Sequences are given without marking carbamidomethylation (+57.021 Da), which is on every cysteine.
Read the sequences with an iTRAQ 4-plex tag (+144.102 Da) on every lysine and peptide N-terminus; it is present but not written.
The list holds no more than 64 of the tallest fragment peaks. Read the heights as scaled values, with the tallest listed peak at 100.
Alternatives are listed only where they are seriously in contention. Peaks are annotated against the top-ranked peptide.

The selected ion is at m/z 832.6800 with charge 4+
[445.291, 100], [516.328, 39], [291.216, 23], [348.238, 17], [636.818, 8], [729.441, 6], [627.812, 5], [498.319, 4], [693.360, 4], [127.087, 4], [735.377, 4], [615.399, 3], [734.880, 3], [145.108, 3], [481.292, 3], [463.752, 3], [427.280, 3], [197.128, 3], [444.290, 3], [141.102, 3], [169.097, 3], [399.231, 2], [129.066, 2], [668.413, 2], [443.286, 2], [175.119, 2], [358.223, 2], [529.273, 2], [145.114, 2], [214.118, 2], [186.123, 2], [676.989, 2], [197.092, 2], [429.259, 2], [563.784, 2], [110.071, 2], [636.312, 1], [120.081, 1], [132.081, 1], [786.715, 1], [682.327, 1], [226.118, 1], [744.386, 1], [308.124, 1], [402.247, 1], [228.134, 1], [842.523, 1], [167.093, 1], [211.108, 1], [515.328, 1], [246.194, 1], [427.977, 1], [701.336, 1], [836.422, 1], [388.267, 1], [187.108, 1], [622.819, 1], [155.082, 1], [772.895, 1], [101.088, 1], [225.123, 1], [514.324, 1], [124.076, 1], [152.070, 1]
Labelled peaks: 291.216 = y1 +K, 348.238 = y2 +G, 445.291 = y3 +P, 516.328 = y4 +A, 615.399 = y5 +V, 729.441 = y6 +N, 842.523 = y7 +I, 668.413 = b3 +NHK, 399.231 = b4^2+ +E, 463.752 = b5^2+ +E, 529.273 = b6^2+ +M, 636.818 = b8^2+ +SQ, 693.360 = b9^2+ +L, 836.422 = b12^2+ +TGQ, 682.327 = b16^3+, 427.280 = y3-H2O, 498.319 = y4-H2O, 563.784 = b7-H2O^2+, 627.812 = b8-H2O^2+, 734.880 = b10-H2O^2+, 735.377 = b10-NH3^2+, 127.087 = internal PG-CO, 141.102 = internal AP-CO, 155.082 = internal PG, 169.097 = internal AP, 186.123 = internal VN-CO, 214.118 = internal VN, 226.118 = internal APG, 228.134 = internal IN, 402.247 = internal KE, 110.071 = immonium H
Candidate: NHKEEMSQLTGQNSGDVNVEINVAPGK (confident)
Calculated mass: 3326.6890 Da; Protein: Keratin, type I cytoskeletal 9 (KRT9, P35527); Organism: Homo sapiens; Observed mass: 3326.691 Da; Stretches of unproven order: N1-K3, S7-Q8, T10-Q12, N13-D16, V17-E20

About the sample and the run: The origin of the sample is Homo sapiens. Pooled tissue disrupted in liquid nitrogen, lysed in 0.5% SDS/100 mM TEAB, BCA assay; serum pooled and depleted with MARS-14 column; iTRAQ labelling; LC-MS/MS on LTQ Orbitrap. The sample: material: brain vessel tissue; groups in itraq mix: control and three intracranial aneurysm subgroups (pooled). The protease used was trypsin. Instrument and fragmentation method: LTQ Orbitrap, HCD.